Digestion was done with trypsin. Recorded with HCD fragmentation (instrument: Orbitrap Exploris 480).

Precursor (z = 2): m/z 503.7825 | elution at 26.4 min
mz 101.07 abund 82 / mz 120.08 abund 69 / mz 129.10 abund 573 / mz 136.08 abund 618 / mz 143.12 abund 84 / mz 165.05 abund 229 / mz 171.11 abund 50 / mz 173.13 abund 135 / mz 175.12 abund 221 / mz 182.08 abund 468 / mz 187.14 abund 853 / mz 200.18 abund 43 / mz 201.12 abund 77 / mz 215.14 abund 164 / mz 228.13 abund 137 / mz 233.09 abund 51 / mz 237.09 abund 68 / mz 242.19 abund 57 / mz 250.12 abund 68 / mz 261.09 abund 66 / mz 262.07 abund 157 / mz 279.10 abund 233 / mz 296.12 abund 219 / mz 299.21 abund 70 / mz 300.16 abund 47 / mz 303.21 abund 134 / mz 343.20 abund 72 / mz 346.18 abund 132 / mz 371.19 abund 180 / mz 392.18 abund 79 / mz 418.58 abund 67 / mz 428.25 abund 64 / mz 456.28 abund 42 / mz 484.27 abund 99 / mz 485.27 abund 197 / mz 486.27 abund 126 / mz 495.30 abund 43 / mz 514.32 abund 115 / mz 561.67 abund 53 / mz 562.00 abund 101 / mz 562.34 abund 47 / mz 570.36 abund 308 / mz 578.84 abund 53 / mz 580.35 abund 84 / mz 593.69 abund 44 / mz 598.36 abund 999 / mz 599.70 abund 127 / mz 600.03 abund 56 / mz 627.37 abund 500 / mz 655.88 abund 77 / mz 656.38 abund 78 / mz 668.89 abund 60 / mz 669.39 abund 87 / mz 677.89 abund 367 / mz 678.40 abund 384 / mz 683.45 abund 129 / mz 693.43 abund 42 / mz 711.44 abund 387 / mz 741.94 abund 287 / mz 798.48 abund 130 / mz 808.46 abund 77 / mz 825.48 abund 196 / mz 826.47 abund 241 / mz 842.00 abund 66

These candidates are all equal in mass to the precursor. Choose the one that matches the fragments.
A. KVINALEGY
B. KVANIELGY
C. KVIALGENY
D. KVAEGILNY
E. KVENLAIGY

D; KVAEGILNY.

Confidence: confident, 99%
Annotation: 598.36 = b6 | 136.08 = imm(Y) | 182.08 = y1 | 711.44 = b7 | 570.36 = a6 | 279.10 = y2-NH3 | 296.12 = y2 | 485.27 = b5 | 825.48 = b8 | 371.19 = int. AEGI | 683.45 = a7 | 580.35 = b6-H2O | 392.18 = y3-NH3 | 808.46 = b8-NH3 | 299.21 = b3 | 428.25 = b4 | 300.16 = int. VAE | 200.18 = a2 | 693.43 = b7-H2O